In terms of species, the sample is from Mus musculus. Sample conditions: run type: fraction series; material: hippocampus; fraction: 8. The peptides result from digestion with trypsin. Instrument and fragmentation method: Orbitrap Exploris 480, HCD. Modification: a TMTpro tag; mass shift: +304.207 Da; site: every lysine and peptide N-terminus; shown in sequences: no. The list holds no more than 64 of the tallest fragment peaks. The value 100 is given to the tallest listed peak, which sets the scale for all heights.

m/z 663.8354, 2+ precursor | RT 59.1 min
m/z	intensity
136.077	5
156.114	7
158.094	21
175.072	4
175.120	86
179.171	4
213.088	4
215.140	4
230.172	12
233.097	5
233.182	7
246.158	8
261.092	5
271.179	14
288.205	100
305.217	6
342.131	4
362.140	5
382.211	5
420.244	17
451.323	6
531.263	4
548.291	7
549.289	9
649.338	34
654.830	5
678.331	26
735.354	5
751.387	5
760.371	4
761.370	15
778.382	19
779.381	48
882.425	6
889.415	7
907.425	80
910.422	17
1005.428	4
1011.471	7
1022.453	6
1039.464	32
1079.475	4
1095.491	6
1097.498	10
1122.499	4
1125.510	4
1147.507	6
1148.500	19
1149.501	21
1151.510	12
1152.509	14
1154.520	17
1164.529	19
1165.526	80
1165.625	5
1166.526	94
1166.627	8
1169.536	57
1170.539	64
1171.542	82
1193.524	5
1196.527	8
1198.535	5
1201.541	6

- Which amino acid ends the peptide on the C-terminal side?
  Residue: arginine (R).

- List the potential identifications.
  DEETMELR, confident

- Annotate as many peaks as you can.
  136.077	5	none
156.114	7	none
158.094	21	y1-NH3
175.072	4	none
175.120	86	y1
179.171	4	none
213.088	4	none
215.140	4	none
230.172	12	none
233.097	5	TM internal
233.182	7	none
246.158	8	none
261.092	5	ME internal
271.179	14	y2-NH3
288.205	100	y2
305.217	6	cleaved tag
342.131	4	none
362.140	5	ETM internal
382.211	5	none
420.244	17	b1
451.323	6	none
531.263	4	y4-NH3
548.291	7	y4
549.289	9	b2
649.338	34	y5
654.830	5	prec-H2O^2+
678.331	26	b3
735.354	5	none
751.387	5	a4
760.371	4	y6-H2O
761.370	15	b4-H2O
778.382	19	y6
779.381	48	b4
882.425	6	a5
889.415	7	y7-H2O
907.425	80	y7
910.422	17	b5
1005.428	4	none
1011.471	7	a6
1022.453	6	none
1039.464	32	b6
1079.475	4	none
1095.491	6	none
1097.498	10	none
1122.499	4	none
1125.510	4	none
1147.507	6	none
1148.500	19	none
1149.501	21	none
1151.510	12	none
1152.509	14	none
1154.520	17	none
1164.529	19	none
1165.526	80	none
1165.625	5	none
1166.526	94	none
1166.627	8	none
1169.536	57	none
1170.539	64	none
1171.542	82	none
1193.524	5	none
1196.527	8	none
1198.535	5	none
1201.541	6	none

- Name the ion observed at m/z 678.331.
  That's b3 at m/z 678.331, in other words the first 3 residues (DEE), charge 1+.